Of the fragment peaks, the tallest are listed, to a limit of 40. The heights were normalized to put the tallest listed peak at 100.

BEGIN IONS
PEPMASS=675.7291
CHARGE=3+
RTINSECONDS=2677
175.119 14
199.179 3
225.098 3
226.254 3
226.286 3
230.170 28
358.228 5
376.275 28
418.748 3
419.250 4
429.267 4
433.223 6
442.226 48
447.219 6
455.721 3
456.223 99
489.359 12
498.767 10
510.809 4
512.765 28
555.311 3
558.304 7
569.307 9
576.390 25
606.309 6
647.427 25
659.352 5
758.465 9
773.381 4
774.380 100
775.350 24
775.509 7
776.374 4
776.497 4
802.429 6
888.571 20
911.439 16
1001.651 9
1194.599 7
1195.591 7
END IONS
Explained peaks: 376.275 is y1+ +K(tmt); 489.359 is y2+ +L; 576.390 is y3+ +S; 647.427 is y4+ +A; 888.571 is y6+ +LQ; 1001.651 is y7+ +I; 358.228 is b1+ +(tmt)-Q; 429.267 is b2+ +A; 558.304 is b3+ +E; 659.352 is b4+ +T; 774.380 is b5+ +D; 911.439 is b6+ +H; 456.223 is b6++; 512.765 is b7++ +L; 569.307 is b8++ +I; 758.465 is y5-NH3+; 447.219 is b6-H2O++; 230.170 is tag ion
ID: (tmt)-QAETDHLILQASLK(tmt)
Confidence in the match: secure
Mods: a TMT 6/10/11-plex tag on the N-terminus and a TMT 6/10/11-plex tag on K14
Theoretical neutral mass: 2024.1672 Da
Mass error: -0.8 ppm
Intensity explained: 71%
Protein match: GRIP and coiled-coil domain-containing protein 2 (GCC2, Q8IWJ2)
Location: 1237-1250
Neutral mass: 2024.165 Da

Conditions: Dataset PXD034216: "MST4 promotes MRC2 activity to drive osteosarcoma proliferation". The biological material was derived from Homo sapiens. Conditions of this sample: strain: SaOS-2; material: osteosarcoma cells; tmt mix: MST4 overexpression and empty vector control, three replicates each. Enzymatic digestion was performed using trypsin. Precursors were fragmented using HCD; instrument: Orbitrap Fusion.